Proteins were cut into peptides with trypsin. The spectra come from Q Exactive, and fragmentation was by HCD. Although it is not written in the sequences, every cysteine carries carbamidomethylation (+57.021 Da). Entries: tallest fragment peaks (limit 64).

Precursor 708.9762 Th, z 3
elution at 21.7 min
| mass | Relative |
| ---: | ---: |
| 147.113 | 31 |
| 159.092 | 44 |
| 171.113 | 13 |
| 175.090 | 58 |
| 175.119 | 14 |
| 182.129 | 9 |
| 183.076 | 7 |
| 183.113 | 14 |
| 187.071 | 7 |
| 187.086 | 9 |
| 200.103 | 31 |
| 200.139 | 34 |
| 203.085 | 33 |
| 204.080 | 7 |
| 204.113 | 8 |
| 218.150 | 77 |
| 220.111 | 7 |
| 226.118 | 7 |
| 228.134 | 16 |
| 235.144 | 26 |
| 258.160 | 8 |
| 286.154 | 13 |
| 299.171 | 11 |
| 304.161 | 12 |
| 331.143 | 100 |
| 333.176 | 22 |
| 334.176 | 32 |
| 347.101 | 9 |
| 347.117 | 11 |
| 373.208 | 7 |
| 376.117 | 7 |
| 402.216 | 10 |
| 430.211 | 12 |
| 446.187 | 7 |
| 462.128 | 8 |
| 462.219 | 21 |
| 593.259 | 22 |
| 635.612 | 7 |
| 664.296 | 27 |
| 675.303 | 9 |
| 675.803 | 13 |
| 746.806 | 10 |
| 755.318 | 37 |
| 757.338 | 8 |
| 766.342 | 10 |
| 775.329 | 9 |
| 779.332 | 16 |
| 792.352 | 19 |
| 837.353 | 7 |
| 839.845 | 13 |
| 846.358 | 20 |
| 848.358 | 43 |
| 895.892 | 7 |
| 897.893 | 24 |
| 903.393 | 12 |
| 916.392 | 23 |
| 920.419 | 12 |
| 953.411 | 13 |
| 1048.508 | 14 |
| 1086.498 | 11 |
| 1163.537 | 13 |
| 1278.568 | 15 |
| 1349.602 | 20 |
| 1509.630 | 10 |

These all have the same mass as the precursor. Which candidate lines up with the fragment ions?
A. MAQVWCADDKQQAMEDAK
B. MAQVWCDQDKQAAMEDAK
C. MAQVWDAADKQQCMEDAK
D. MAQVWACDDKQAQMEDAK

Candidate A, MAQVWCADDKQQAMEDAK.

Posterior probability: 0.99
Ions assigned: {"y1": 147.113, "imm. W": 159.092, "a2": 175.090, "int(AD)": 187.071, "int(AQ)": 200.103, "y2-H2O": 200.139, "b2": 203.085, "y2": 218.150, "int(QV)": 228.134, "int(VW-CO)": 258.160, "int(VW)": 286.154, "int(AQV)": 299.171, "b3": 331.143, "y3": 333.176, "int(CAD)": 347.101, "int(WC)": 347.117, "int(MED)": 376.117, "a4": 402.216, "b4": 430.211, "int(VWC)": 446.187, "int(CADD)": 462.128, "y4": 462.219, "y5": 593.259, "y6": 664.296, "y12++": 675.303, "y12++ iso1": 675.803, "y13-NH3++": 746.806, "y13++": 755.318, "y7-NH3": 775.329, "y7": 792.352, "y14-NH3++": 839.845, "y14++": 848.358, "y15++": 897.893, "y8-NH3": 903.393, "y8": 920.419, "y16-NH3++": 953.411, "y9": 1048.508, "y10": 1163.537, "y11": 1278.568, "y12": 1349.602, "y13": 1509.630}